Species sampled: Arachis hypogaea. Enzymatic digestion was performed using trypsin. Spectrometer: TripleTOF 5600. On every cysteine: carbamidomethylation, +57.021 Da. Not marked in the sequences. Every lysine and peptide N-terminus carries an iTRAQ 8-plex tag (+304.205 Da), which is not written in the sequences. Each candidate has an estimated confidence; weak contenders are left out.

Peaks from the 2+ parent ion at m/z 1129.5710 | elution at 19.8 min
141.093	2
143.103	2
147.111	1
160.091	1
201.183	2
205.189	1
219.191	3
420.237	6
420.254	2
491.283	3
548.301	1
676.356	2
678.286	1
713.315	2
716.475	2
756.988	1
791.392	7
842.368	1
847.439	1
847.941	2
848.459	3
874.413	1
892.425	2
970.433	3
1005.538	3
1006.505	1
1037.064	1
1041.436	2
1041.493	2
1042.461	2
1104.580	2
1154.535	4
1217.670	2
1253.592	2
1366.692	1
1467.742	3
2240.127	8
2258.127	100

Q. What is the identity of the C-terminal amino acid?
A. That is arginine (R).

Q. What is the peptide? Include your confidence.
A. N(deam)AGQDTIVLAGAEYGSGSSR
Estimated probability: 99%
Next best: none found

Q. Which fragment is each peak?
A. 420.24 b(1), 491.28 b(2), 548.30 b(3), 676.36 b(4), 713.32 y(7), 791.39 b(5), 842.37 y(8), 874.41 b(6)-H2O, 892.43 b(6), 970.43 y(10), 1104.58 b(8), 1154.54 y(12), 1217.67 b(9), 1253.59 y(13), 1366.69 y(14), 1467.74 y(15), 2258.13 parent

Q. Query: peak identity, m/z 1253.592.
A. Ion y(13) is the peak at m/z 1253.592: the last 13 residues (VLAGAEYGSGSSR), charge 1+.

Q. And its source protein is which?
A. Aconitate hydratase (Ahy_A03g015651, A0A445E1C3), residues 854 to 873; number of other genes with the same peptide: 1.

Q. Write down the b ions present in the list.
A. b1, b2, b3, b4, b5, b6, b8 and b9.

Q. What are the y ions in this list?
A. y7, y8, y10, y12, y13, y14 and y15.